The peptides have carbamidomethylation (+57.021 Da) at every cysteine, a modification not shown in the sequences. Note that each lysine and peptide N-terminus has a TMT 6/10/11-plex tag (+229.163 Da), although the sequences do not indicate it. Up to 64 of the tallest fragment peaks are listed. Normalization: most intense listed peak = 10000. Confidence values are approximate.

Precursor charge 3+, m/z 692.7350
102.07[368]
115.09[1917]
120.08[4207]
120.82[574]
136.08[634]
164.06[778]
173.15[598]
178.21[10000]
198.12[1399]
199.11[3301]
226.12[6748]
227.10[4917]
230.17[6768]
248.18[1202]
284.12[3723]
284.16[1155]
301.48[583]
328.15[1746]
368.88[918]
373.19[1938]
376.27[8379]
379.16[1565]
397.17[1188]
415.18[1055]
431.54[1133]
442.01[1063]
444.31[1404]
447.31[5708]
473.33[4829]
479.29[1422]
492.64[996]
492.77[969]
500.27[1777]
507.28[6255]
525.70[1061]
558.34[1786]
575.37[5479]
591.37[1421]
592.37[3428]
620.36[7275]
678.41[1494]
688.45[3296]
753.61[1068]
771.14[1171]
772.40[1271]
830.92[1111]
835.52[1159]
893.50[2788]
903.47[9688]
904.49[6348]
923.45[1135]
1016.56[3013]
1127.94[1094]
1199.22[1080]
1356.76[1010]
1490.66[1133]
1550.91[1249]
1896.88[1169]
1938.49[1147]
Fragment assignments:
y1	376.27
y2	447.31
y3	575.37
y4	688.45
y5	835.52
b2	507.28
b3	620.36
b6	903.47
b7	1016.56
y3-NH3	558.34
a2	479.29
a3	592.37
int PQ-CO	198.12
int PQ	226.12
int PAD	284.12
int PQF	373.19
imm. F	120.08
imm. Y	136.08
cleaved tag	230.17
Sequence: YNLPADLPQFIQAK
Reliability: 99%
PTMs: only the fixed ones
Calculated mass: 2075.1821 Da
Precursor mass error: +0.5 ppm
Bonds covered: 9 of 13
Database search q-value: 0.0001
Protein match: Nebulin (Neb, A0A571BF58)
Protein's organism: Mus musculus

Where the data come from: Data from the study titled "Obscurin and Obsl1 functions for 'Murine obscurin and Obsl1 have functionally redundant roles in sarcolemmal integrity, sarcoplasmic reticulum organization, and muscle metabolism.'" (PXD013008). Organism: Mus musculus. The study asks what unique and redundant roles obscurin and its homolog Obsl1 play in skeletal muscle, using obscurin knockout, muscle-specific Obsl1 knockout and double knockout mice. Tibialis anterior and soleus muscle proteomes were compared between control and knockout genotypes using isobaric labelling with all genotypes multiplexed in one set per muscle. Experimental condition: run type: fraction series; material: tibialis anterior muscle. Peptides were generated by digestion with trypsin. Spectra from LTQ Orbitrap Elite, fragmentation method HCD.